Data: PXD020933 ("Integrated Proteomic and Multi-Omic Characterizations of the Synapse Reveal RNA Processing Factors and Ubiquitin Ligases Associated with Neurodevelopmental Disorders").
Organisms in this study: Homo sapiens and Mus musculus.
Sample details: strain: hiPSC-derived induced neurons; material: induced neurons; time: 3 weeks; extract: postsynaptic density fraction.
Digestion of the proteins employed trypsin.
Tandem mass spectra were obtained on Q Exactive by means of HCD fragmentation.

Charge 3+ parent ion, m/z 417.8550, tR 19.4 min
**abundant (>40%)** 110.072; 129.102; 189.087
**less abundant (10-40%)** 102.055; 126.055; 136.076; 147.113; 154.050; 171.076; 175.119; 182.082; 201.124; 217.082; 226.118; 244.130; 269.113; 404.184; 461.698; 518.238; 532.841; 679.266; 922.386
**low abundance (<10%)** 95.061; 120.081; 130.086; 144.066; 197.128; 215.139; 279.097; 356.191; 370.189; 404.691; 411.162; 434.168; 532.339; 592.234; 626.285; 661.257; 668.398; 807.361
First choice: SELDKSSAHS[+27.9949]Y (60%) / SELDKSS[+27.9949]AHSY (20%) / something else (20%)
Measured neutral mass: 1250.543 Da
Fragment ions for the first candidate:
102.055	E immonium
110.072	H immonium
136.076	Y immonium
182.082	y1
189.087	a2
217.082	b2
244.130	internal DK
279.097	y2-H2O
404.184	y7^2+
411.162	internal SAHS[+27.9949]
434.168	y3
461.698	y8^2+
518.238	y9^2+
592.234	y5
661.257	y6-H2O
679.266	y6
807.361	y7
922.386	y8